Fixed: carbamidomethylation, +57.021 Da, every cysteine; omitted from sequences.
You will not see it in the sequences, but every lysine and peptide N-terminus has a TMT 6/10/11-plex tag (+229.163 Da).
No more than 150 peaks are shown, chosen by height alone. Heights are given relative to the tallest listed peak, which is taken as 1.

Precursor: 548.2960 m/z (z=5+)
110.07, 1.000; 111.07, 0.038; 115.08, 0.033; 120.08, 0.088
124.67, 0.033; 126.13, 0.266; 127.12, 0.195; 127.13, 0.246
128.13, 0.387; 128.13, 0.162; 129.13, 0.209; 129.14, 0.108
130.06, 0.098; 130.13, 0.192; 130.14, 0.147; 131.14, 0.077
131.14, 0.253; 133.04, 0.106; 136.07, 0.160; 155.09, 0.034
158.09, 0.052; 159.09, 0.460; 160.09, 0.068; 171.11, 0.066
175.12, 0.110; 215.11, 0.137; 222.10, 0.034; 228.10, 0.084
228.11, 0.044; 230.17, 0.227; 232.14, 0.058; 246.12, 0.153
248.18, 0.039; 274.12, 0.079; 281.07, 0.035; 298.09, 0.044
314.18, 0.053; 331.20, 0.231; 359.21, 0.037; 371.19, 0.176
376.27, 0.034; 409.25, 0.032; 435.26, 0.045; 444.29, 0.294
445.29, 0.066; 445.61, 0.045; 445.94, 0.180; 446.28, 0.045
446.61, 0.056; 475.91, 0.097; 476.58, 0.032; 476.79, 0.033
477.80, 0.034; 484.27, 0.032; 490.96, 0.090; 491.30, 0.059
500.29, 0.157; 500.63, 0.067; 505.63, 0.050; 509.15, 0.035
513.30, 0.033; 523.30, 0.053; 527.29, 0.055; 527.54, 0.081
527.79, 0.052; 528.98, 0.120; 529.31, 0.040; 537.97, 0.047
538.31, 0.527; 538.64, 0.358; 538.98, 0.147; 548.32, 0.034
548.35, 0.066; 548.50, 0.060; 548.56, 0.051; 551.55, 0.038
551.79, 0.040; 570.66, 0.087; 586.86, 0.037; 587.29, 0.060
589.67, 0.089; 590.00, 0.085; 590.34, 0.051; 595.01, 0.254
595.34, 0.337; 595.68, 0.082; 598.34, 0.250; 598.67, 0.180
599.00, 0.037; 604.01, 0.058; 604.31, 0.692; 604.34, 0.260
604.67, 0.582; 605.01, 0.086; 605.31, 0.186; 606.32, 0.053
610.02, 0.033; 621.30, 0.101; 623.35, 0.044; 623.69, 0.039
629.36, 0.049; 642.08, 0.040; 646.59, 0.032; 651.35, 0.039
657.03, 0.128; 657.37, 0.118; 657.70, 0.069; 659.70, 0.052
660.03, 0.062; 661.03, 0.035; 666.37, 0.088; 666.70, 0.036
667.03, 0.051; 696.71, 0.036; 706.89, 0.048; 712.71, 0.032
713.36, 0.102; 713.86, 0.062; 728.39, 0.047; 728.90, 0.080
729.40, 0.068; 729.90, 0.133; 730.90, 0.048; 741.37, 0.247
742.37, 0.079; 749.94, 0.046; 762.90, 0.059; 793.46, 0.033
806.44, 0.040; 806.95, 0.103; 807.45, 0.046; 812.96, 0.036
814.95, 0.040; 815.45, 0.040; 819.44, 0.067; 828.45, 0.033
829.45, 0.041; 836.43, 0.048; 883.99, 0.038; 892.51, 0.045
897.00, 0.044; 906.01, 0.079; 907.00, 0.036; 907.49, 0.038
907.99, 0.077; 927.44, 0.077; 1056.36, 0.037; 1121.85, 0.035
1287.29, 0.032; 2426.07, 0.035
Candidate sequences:
* EFDKKYNPTWHCIVGR (0.99)
PTMs: only the fixed ones
Molecular formula: C117[13C]12H196N29[15N]3O31S
Theoretical neutral mass: 2736.4779 Da
Error: -12.5 ppm
Matched intensity: 55%
Bonds covered: 12 of 15
Order not shown by the fragments: F2-D3, H11-C12
Fragment ions: imm. H = 110.07, imm. H iso1 = 111.07, imm. F = 120.08, reporter = 126.13, reporter = 127.12, reporter = 127.13, reporter = 128.13, reporter = 128.13, reporter = 129.13, reporter = 129.14, reporter = 130.13, reporter = 130.14, reporter = 131.14, reporter = 131.14, imm. C(cam) = 133.04, imm. Y = 136.07, y1-NH3+ = 158.09, imm. W = 159.09, imm. W iso1 = 160.09, y1+ = 175.12, y2-NH3+ = 215.11, tag ion = 230.17, y2+ = 232.14, int CI-CO = 246.12, int CI = 274.12, int HC = 298.09, y3-NH3+ = 314.18, y3+ = 331.20, b1+ = 359.21, y6++ = 371.19, y4+ = 444.29, y4+ iso1 = 445.29, b5+++ = 445.94, b5+++ iso1 = 446.28, b6+++ = 500.29, b6+++ iso1 = 500.63, b7+++ = 538.31, b7+++ iso1 = 538.64, b7+++ iso2 = 538.98, b8+++ = 570.66, y5-NH3+ = 587.29, b9+++ = 604.34, b3+ = 621.30, b10+++ = 666.37, b10+++ iso1 = 666.70, b10+++ iso2 = 667.03, y6+ = 741.37, y6+ iso1 = 742.37, b6++ = 749.94, b7++ = 806.95, b7++ iso1 = 807.45, b9-H2O++ = 897.00, b9++ = 906.01, y7+ = 927.44

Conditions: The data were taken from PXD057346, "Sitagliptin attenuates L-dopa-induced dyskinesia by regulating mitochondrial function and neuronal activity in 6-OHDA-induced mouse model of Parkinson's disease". Species: Mus musculus. Recorded for this sample: run type: fraction series; material: striatum; mixed conditions: vehicle + L-dopa and sitagliptin + L-dopa; fraction: fraction 07. enzyme=trypsin. For these measurements the instrument was Orbitrap Exploris 240 and fragmentation was done by HCD.